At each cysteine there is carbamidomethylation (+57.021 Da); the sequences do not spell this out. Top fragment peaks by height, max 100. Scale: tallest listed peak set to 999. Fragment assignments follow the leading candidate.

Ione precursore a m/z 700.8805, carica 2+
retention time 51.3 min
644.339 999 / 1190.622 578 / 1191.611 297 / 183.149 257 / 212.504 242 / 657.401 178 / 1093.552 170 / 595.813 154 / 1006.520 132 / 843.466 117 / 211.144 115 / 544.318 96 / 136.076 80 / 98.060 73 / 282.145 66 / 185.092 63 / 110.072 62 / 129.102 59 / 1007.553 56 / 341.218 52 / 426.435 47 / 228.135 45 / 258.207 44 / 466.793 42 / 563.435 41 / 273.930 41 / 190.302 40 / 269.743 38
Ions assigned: y12²⁺ (644.339) | y11 (1190.622) | a2 (183.149) | y6 (657.401) | y10 (1093.552) | y11²⁺ (595.813) | y9 (1006.520) | y8 (843.466) | b2 (211.144) | y5 (544.318) | immonium Y (136.076) | int. PPS (282.145) | int. PS (185.092) | int. LGK[+42.0106] (341.218) | int. GK[+42.0106] (228.135)
Top hit: IPPSYADLGK[+42.0106]AAR, near certain, 99%
Calculated monoisotopic mass: 1399.7460 Da
Backbone bonds with an ion: 7 of 12
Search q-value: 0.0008
Neutral mass: 1399.746 Da
Termini: one end was not made by the enzyme
Residues the ladder does not order: A6-D7, G9-R13

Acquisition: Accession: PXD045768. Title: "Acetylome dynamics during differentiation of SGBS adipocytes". Derived from Homo sapiens. The digestion used trypsin. Measured on Q Exactive HF.